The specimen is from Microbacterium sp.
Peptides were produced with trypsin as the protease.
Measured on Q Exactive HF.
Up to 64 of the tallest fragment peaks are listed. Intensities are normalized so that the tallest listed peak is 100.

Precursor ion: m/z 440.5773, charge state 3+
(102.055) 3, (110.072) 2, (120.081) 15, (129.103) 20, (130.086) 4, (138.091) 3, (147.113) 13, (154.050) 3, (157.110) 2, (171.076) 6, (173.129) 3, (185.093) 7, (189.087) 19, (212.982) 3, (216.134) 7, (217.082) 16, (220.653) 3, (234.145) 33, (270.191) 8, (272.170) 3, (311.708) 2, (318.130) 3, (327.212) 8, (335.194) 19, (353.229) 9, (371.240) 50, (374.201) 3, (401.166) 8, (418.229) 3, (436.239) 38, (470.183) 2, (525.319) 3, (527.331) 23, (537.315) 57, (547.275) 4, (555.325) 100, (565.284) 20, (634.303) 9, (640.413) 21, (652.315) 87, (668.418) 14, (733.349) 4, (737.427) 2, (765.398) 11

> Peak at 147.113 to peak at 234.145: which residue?
For a gap of 87.032, the match is serine (S), with residue mass 87.032.

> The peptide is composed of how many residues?
Number of residues: 12.

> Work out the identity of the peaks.
147.113,y1 +K
234.145,y2 +S
335.194,y3 +T
436.239,y4 +T
565.284,y5 +E
652.315,y6 +S
765.398,y7 +I
270.191,b2 +RL
371.240,b3 +T
555.325,b5 +PS
129.103,y1-H2O
130.086,y1-NH3
216.134,y2-H2O
418.229,y4-H2O
547.275,y5-H2O
634.303,y6-H2O
374.201,y7-H2O++
353.229,b3-H2O
537.315,b5-H2O
737.427,b7-H2O
527.331,a5
171.076,internal TS-H2O
185.093,internal PS
189.087,internal TS
217.082,internal SE
318.130,internal SET
102.055,immonium E

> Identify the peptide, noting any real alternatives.
RLTPSISETTSK (confidence 99%)

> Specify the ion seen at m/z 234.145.
The peak at m/z 234.145 is the ion y2, which here means the last 2 residues (SK), charge 1+.

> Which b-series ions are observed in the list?
b2, b3 and b5.

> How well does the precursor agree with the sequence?
The calculated m/z is 440.5770, so the error is +0.6 ppm.